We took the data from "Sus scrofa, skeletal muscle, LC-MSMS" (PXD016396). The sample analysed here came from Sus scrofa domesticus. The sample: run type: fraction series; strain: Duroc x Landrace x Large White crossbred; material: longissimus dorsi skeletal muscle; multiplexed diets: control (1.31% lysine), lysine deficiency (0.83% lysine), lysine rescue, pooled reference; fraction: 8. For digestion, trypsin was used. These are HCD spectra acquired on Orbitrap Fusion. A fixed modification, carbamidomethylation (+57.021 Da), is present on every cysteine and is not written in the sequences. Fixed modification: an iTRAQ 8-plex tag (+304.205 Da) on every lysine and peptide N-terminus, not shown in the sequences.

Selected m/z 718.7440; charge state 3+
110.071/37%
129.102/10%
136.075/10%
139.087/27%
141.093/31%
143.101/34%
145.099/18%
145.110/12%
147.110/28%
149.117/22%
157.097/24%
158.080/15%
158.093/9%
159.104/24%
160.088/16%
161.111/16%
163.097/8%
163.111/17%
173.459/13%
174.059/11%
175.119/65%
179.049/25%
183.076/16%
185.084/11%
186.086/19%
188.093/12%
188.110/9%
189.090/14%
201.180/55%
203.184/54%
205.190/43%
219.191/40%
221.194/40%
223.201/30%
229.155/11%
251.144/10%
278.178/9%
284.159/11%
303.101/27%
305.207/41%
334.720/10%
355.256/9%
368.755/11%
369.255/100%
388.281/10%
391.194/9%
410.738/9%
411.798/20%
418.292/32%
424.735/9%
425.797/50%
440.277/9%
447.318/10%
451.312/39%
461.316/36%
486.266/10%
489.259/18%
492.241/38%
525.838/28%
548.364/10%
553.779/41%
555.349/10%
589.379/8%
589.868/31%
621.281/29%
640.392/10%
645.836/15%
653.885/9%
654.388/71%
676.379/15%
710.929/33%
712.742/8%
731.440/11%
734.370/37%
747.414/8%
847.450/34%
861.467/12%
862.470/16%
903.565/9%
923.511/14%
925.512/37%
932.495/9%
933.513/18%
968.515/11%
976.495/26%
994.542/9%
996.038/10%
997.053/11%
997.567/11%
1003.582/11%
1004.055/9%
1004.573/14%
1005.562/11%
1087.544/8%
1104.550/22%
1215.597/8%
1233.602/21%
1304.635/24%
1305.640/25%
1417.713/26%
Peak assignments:
* 369.255 = b(1)++
* 654.388 = b(6)++
* 175.119 = y(1)
* 425.797 = b(2)++
* 492.241 = y(4)
* 734.370 = y(6)
* 461.316 = b(3)++
* 847.450 = y(7)
* 710.929 = b(7)++
* 589.868 = b(5)++
* 621.281 = y(5)
* 525.838 = b(4)++
* 976.495 = y(8)
* 1417.713 = y(12)
* 1305.640 = y(11) 13C
* 1304.635 = y(11)
* 1104.550 = y(9)
* 1233.602 = y(10)
* 158.093 = y(1)-NH3
* 391.194 = y(3)
* 1087.544 = y(9)-NH3
* 712.742 = p-H2O+++
* 1215.597 = y(10)-H2O
Likeliest peptide: KLAEQELIETSER
Assignment confidence: 0.99
PTMs: only the fixed ones
Molecular formula: C79[13C]14H160N24[15N]2O31
Bond coverage: 11 of 12
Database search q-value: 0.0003